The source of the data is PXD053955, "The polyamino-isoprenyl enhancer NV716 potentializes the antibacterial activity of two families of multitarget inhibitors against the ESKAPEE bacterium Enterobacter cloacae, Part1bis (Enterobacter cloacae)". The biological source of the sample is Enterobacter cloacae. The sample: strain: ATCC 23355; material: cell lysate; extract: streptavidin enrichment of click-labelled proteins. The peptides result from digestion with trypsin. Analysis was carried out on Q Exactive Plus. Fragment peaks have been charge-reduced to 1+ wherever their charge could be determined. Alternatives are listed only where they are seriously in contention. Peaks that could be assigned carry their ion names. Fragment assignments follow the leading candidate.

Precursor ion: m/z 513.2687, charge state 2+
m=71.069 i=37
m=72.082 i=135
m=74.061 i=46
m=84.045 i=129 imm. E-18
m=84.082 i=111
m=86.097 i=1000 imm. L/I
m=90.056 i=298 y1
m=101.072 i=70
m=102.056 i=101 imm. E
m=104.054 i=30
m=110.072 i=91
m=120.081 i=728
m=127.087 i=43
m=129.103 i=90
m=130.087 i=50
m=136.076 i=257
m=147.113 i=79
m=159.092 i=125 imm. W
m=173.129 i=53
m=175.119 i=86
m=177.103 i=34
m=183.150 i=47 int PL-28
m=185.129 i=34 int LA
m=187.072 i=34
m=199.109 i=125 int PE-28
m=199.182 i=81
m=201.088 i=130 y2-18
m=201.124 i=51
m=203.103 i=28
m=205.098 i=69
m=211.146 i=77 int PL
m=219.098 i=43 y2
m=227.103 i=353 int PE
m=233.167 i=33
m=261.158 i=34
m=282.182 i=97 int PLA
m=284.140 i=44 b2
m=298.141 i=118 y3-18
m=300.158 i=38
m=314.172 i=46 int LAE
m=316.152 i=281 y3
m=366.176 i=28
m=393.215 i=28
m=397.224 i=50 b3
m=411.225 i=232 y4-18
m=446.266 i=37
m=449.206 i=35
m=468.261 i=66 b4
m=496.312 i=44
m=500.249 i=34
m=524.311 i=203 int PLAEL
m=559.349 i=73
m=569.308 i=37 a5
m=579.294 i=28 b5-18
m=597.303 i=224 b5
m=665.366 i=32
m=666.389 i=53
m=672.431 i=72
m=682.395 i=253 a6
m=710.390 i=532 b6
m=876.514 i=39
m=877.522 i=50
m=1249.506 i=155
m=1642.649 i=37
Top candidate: WPLAELPEA (confident)
Monoisotopic mass: 1024.5229 Da
Order taken from the database: W1-P2